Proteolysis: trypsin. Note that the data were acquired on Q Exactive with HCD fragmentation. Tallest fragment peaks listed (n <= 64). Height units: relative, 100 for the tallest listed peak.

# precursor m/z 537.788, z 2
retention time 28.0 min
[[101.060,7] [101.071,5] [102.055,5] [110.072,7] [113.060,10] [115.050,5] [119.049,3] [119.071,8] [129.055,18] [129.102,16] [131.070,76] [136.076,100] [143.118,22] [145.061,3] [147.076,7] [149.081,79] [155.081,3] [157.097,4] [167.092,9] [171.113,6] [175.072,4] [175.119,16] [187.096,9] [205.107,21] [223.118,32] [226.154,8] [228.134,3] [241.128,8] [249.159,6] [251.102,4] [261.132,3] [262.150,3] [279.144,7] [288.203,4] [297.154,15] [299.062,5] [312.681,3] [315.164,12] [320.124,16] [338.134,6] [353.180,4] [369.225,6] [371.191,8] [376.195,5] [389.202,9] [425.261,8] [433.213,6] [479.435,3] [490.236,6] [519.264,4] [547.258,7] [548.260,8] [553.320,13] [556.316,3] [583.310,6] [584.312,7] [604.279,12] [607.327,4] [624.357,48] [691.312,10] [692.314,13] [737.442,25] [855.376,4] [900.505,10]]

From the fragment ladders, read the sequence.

The precursor sits at m/z 537.788 with charge 2+, so the neutral mass is 1073.561 Da.

y series, read from the C-terminus, starting from water plus a proton (19.018):
y1 175.119: +156.101 = R
y2 288.203: +113.084 = L/I
y3 425.261: +137.058 = H
y4 553.320: +128.059 = Q
y5 624.357: +71.037 = A
y6 737.442: +113.085 = L/I
y7 900.505: +163.063 = Y
Interval from the last y ion to the full peptide (MH+): 174.06 = a mass that would fit A + C, or S + S

Series: b; read from: N-terminus; start: a proton (1.007):
b2 175.072: +174.065 = a mass that would fit A + C, or S + S
b3 338.134: +163.062 = Y

Result: [174.065]YLAQHLR, incomplete where a mass is shown. Mass does not tell L from I, so L stands for either.

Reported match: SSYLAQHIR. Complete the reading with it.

174.065 = SS (calculated 174.064)
Peptide mass: 1073.562 Da (calculated).

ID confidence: 99%
Fragment annotation:
- Q immonium, 101.071
- H immonium, 110.072
- Y immonium, 136.076
- a2, 147.076
- b2, 175.072
- y1, 175.119
- y2, 288.203
- y5^2, 312.681
- b3-H2O, 320.124
- b3, 338.134
- y6^2, 369.225
- y3, 425.261
- y4, 553.320
- y5-NH3, 607.327
- y5, 624.357
- y6, 737.442
- y7, 900.505